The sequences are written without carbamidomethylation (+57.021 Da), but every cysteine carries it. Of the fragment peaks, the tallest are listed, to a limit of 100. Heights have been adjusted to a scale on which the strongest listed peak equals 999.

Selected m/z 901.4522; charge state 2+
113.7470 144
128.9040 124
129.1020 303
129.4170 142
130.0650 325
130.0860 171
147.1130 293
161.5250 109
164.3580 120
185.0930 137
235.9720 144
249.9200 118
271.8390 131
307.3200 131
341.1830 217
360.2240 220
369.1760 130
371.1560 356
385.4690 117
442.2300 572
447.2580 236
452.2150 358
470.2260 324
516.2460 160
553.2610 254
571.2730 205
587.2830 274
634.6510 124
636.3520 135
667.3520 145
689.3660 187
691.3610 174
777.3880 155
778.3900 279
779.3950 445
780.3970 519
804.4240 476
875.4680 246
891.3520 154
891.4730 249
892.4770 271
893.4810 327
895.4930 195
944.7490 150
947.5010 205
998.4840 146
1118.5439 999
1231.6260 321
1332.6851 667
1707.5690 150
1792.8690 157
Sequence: TPDGVTIGDAAPFAEAAAK
Chance of being right: 90%
PTMs: none; Theoretical neutral mass: 1800.8894 Da; Error: +0.3 ppm; Explained intensity: 53%; Bonds covered: 8 of 18
What each peak is: 147.1130 y(1), 360.2240 y(4), 804.4240 y(8), 875.4680 y(9), 1118.5439 y(12), 1231.6260 y(13), 1332.6851 y(14), 371.1560 b(4), 470.2260 b(5), 571.2730 b(6), 998.4840 b(11), 129.1020 y(1)-H2O, 130.0860 y(1)-NH3, 689.3660 y(7)-H2O, 452.2150 b(5)-H2O, 553.2610 b(6)-H2O, 442.2300 a(5), 369.1760 internal PDGV, 516.2460 internal PFAEA, 587.2830 internal PFAEAA

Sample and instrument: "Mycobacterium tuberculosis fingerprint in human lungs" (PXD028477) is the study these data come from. Organisms in this study: Homo sapiens and Mycobacterium tuberculosis H37Rv. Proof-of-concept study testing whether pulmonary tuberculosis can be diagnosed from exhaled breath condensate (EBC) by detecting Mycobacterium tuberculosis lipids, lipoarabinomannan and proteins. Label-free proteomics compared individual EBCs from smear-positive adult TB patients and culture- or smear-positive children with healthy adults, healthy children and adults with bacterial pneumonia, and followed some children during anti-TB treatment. Recorded for this sample: material: exhaled breath condensate; extract: total protein, trypsin digest. Protease: trypsin. MS/MS acquired on Q Exactive HF-X.